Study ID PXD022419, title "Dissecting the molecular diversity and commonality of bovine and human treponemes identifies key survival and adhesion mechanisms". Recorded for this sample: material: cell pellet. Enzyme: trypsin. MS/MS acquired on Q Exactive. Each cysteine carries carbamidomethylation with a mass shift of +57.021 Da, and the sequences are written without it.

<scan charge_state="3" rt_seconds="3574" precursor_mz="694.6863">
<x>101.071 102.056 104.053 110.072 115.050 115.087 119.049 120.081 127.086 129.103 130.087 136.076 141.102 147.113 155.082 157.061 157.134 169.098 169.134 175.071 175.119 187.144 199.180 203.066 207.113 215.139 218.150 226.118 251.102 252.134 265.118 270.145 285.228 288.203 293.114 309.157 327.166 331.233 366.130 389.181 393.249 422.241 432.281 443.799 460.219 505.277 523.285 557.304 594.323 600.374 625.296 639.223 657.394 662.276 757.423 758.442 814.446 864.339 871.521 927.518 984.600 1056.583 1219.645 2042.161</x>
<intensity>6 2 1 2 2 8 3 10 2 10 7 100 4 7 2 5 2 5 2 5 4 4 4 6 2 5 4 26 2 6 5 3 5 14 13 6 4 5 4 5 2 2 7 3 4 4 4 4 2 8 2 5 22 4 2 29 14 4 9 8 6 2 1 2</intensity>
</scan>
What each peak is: 147.113 is y1; 218.150 is y2; 331.233 is y3; 432.281 is y4; 600.374 is y6; 657.394 is y7; 758.442 is y8; 871.521 is y9; 984.600 is y10; 203.066 is b2; 366.130 is b3; 639.223 is b6; 864.339 is b8; 129.103 is y1-H2O; 130.087 is y1-NH3; 757.423 is y15-NH3++; 175.071 is a2; 127.086 is int. GP-CO; 141.102 is int. PA-CO; 155.082 is int. GP; 169.098 is int. PA; 187.144 is int. IT-CO; 215.139 is int. IT; 226.118 is int. PQ; 252.134 is int. PAT-H2O; 265.118 is int. YE-CO; 270.145 is int. PAT; 293.114 is int. YE; 327.166 is int. TGPA; 389.181 is int. PQY; 460.219 is int. PQYA; 101.071 is imm(Q); 102.056 is imm(E); 136.076 is imm(Y)
Proposed sequence: SDYEGSPQYALITGPATLAK, 99%
Modified residues: none; Elemental formula: C93H144N22O32; Mass error: +2.6 ppm; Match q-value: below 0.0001